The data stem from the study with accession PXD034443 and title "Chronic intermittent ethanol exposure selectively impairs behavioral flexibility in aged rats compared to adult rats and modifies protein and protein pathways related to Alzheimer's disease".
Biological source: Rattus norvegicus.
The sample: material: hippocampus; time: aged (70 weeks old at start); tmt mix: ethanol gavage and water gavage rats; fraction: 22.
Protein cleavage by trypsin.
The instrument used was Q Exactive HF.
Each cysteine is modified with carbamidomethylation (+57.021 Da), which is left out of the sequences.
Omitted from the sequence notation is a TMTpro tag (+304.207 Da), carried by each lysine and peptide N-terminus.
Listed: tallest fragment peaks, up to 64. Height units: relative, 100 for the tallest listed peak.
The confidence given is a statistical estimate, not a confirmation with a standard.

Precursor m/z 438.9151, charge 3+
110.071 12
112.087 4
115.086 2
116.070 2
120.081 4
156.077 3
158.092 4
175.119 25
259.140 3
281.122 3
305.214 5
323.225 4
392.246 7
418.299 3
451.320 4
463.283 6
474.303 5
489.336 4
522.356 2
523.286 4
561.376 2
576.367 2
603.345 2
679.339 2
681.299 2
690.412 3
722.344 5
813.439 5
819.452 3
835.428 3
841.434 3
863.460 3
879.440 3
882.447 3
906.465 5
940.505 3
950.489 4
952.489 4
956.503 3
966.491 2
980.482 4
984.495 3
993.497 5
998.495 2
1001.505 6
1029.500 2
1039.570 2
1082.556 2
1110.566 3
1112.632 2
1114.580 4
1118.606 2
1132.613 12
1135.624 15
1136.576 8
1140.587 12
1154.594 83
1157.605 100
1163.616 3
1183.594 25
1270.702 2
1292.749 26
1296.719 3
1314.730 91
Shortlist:
- SAINEVVTR with a sodium ion in place of a proton (+21.982 Da); the site is not settled (prob. 40%)
- another sequence or form (prob. 60%)
Annotation:
- 1314.730: prec
- 175.119: y1
- 392.246: b1
- 463.283: b2
- 305.214: whole tag
- 474.303: y4
- 722.344: y6-NH3
- 813.439: a5
- 906.465: y8-NH3
- 112.087: imm R-NH3
- 158.092: y1-NH3
- 940.505: b6
- 841.434: b5
- 259.140: y2-NH3
- 835.428: y7-NH3
- 690.412: b4
- 1039.570: b7
- 576.367: b3